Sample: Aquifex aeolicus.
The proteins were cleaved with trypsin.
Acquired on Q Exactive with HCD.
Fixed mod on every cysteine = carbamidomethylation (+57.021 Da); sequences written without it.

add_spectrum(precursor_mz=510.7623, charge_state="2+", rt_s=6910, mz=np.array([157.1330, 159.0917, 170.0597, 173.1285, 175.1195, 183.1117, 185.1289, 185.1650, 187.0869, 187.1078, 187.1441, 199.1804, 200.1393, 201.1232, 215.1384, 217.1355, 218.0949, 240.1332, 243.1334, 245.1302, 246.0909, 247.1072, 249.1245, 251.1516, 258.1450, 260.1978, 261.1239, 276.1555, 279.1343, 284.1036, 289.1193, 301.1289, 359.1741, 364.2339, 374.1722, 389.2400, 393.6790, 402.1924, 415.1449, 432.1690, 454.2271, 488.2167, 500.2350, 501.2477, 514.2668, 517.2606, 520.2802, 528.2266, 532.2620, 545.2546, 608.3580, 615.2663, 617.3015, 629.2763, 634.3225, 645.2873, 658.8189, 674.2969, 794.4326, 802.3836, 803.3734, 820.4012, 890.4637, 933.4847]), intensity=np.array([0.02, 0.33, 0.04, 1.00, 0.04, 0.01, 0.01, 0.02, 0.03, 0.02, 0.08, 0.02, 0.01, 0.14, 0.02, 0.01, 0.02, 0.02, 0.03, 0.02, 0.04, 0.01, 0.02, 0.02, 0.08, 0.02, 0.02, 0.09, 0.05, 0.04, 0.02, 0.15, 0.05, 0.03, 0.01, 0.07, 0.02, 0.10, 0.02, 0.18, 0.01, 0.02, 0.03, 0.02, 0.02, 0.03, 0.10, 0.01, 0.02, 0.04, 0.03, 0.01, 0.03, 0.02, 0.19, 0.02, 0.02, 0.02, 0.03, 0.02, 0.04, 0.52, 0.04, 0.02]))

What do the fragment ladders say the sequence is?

At charge 2+, a precursor m/z of 510.7623 gives a neutral mass of 1019.510 Da.

y-ion ladder, read starting at the C-terminus, from H2O plus a proton (19.018):
y2 276.1555: +257.1377 = a gap (could be E + K, or R + T, in either order)
y3 389.2400: +113.0845 = L/I
y4 520.2802: +131.0402 = M
y5 634.3225: +114.0423 = N
y6 820.4012: +186.0787 = W
y7 933.4847: +113.0835 = L/I
From the last y ion to the intact peptide (MH+): 87.03 = S

Take a proton (1.007) as the start and read the b series from the N-terminus:
b2 201.1232: +200.1159 = a gap (could be L/I + S, or T + V, in either order)
b4 501.2477: +300.1245 = a gap (could be H + Y, or N + W, in either order)

Sequence with mass gaps: SLWNML{257.1377}. Leu and Ile weigh the same, so both are written L.

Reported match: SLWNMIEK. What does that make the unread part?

EK accounts for the 257.1377 gap (calc. 257.138).
Calculated mass 1019.511 Da; observed 1019.510 Da.

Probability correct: 99%
Identified fragments:
ion	m/z
y2	276.1555
y3	389.2400
y4	520.2802
y5	634.3225
y6	820.4012
y7	933.4847
b2	201.1232
b4	501.2477
y2-H2O	258.1450
y5-NH3	617.3015
y6-H2O	802.3836
y6-NH3	803.3734
y6-NH3++	402.1924
b2-H2O	183.1117
a2	173.1285
internal IE-CO	215.1384
internal MI-CO	217.1355
internal NM-CO	218.0949
internal IE	243.1334
internal MI	245.1302
internal NM	246.0909
internal WN	301.1289
internal NMI	359.1741
internal MIE	374.1722
internal WNM	432.1690
internal NMIE	488.2167
internal LWNM	545.2546
immonium W	159.0917